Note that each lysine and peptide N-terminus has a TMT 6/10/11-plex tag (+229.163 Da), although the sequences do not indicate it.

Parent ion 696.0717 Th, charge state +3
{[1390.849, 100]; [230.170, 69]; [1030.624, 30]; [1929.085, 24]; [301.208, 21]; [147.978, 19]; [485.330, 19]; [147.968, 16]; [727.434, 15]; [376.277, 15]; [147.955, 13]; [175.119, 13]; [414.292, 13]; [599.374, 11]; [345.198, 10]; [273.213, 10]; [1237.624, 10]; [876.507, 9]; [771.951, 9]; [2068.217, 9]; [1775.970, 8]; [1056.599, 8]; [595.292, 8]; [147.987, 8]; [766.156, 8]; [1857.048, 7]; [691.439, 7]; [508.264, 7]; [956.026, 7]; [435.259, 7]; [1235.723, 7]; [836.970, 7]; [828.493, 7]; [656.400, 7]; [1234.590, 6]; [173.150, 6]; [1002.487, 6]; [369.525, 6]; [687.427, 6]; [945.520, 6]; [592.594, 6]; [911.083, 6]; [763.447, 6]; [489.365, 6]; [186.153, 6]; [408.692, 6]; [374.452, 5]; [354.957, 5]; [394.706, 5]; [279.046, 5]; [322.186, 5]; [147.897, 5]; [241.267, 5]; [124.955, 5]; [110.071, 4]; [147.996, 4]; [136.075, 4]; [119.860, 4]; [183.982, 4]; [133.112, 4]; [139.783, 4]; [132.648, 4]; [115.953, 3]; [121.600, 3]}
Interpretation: ALANQLTDKELAQGR
Reliability: 0.99
Mods: only the fixed ones; Theoretical neutral mass: 2085.1948 Da; Error: -0.7 ppm; Explained intensity: 34%; Cleavages seen: 9 of 14; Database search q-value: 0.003; Protein match: Malic enzyme (ME2, A0A8C0SEL5); Organism: Canis lupus; Measured neutral mass: 2085.193 Da
Peaks accounted for:
175.119 → y_1
230.170 → cleaved tag
273.213 → a_1
301.208 → b_1
414.292 → b_2
485.330 → b_3
599.374 → b_4
687.427 → int. LTDK
727.434 → b_5
771.951 → b_10(2+)
828.493 → b_11(2+)
836.970 → y_13(2+)
1030.624 → y_7
1056.599 → b_8

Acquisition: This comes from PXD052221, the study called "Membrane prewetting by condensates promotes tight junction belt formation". Species: Canis lupus familiaris. Proteins were proteolysed with trypsin. The measurements were made on Orbitrap Fusion Lumos.